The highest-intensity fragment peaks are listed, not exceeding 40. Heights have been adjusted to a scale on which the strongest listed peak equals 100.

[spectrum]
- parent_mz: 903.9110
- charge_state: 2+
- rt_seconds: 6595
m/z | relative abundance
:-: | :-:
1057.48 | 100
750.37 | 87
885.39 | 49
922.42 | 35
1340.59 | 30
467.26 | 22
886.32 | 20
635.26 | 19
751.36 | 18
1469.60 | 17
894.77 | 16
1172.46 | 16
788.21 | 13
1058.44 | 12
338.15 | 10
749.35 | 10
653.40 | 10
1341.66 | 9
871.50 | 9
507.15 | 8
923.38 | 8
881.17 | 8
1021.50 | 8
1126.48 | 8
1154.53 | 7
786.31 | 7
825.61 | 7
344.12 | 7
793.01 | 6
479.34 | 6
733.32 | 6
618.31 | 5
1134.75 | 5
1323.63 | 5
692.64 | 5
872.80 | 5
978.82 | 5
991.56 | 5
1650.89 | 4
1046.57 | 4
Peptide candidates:
1. (+229.16)-NYQN(+0.98)GDVFGDEYR | 0.99
Calculated mass: 1805.8059 Da
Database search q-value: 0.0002
Peak assignments: y2 at 338.15, y3 at 467.26, y6 at 786.31, y7 at 885.39, y9 at 1057.48, y10 at 1172.46, b1 at 344.12, b2 at 507.15, b3 at 635.26, b4 at 750.37, b6 at 922.42, b7 at 1021.50, b10 at 1340.59, b11 at 1469.60, y10-H2O at 1154.53, b3-NH3 at 618.31, b4-NH3 at 733.32, b10-NH3 at 1323.63, a2 at 479.34, p-H2O++ at 894.77, b4 isotope at 751.36, y7 isotope at 886.32, b6 isotope at 923.38, y9 isotope at 1058.44, b10 isotope at 1341.66

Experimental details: The sample under study is from Homo sapiens. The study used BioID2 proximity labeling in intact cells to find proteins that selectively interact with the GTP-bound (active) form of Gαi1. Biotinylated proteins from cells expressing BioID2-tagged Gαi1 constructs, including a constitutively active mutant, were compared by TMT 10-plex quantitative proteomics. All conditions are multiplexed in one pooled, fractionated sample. Proteolysis: trypsin. Instrument: Orbitrap Fusion (fragmentation by CID). Fragment tolerance: 0.5 m/z.